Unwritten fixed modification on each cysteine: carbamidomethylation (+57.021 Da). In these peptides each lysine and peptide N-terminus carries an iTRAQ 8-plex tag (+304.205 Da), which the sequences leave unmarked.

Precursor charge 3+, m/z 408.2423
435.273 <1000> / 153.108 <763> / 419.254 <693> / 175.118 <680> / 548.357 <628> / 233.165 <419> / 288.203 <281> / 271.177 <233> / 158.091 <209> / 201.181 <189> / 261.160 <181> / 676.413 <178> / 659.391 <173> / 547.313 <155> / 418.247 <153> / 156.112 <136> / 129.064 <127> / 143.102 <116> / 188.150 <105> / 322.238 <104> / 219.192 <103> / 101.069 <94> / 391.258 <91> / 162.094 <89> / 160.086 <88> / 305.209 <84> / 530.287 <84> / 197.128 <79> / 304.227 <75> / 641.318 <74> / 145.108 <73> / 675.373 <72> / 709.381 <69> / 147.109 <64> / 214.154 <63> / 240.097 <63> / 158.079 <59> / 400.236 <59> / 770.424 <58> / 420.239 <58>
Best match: NQQIFLR
Reliability: almost certain
Elemental formula: C48[13C]7H91N16[15N]O14
Theoretical neutral mass: 1221.7137 Da
Intensity explained: 66%
Source protein: Growth factor receptor-bound protein 2 (Grb2, Q60631)
Protein positions: 143-149
Protein's organism: Mus musculus
Order not shown by the fragments: none
Peak annotations: 435.27: y3; 419.25: b1; 175.12: y1; 548.36: y4; 233.17: internal-IF-CO; 288.20: y2; 271.18: y2-NH3; 158.09: y1-NH3; 261.16: internal-IF; 676.41: y5; 659.39: y5-NH3; 547.31: b2; 418.25: y3-NH3; 101.07: immonium Q; 391.26: a1; 530.29: b2-NH3; 675.37: b3

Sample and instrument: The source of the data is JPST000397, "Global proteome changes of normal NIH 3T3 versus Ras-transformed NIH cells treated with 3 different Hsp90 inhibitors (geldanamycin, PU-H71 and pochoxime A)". The sample is from Mus musculus. Sample conditions: material: cultured fibroblast cells; time: 24 h treatment; medium: DMEM with 10% fetal bovine serum; mixed in run: normal NIH-3T3 and Ras-transformed NIH-3T3 cells treated with vehicle (DMSO), geldanamycin, PU-H71 or pochoxime A. Peptides were produced with trypsin as the protease. Data were collected on TripleTOF 5600.